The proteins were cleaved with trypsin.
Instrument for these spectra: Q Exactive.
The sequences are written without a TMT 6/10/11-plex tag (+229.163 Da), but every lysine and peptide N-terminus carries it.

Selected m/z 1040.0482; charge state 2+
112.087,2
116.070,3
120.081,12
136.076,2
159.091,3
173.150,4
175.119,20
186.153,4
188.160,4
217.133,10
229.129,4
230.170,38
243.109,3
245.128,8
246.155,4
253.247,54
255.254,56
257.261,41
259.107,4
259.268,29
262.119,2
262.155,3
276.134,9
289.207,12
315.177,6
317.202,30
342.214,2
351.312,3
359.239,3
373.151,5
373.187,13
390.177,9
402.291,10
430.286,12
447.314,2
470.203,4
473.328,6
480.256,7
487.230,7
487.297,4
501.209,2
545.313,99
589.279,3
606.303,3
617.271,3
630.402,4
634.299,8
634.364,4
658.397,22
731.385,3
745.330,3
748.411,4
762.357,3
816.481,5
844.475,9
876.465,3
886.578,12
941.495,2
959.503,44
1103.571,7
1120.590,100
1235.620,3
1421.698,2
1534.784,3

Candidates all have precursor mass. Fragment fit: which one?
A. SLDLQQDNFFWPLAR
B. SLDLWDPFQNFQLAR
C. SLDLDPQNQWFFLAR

B - SLDLWDPFQNFQLAR.

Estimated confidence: confident, 99%
Peak identities: 1120.590 (y9), 545.313 (b3), 959.503 (b6), 230.170 (tag ion), 317.202 (b1), 658.397 (b4), 175.119 (y1), 373.187 (int. PFQ), 430.286 (b2), 289.207 (a1), 120.081 (imm. F), 217.133 (int. PF-CO), 402.291 (a2), 844.475 (b5), 390.177 (int. FQN), 276.134 (int. FQ), 245.128 (int. PF), 634.299 (int. PFQNF), 487.230 (int. PFQN), 1103.571 (y9-NH3), 816.481 (a5), 634.364 (y5), 229.129 (y2-NH3), 630.402 (a4), 487.297 (y4), 748.411 (y6), 246.155 (y2), 1534.784 (y12), 243.109 (int. QN), 1235.620 (y10), 731.385 (y6-NH3), 359.239 (y3), 159.091 (imm. W), 876.465 (y7), 762.357 (int. PFQNFQ), 941.495 (b6-H2O), 112.087 (imm. R-NH3), 262.119 (int. NF), 342.214 (y3-NH3), 1421.698 (y11)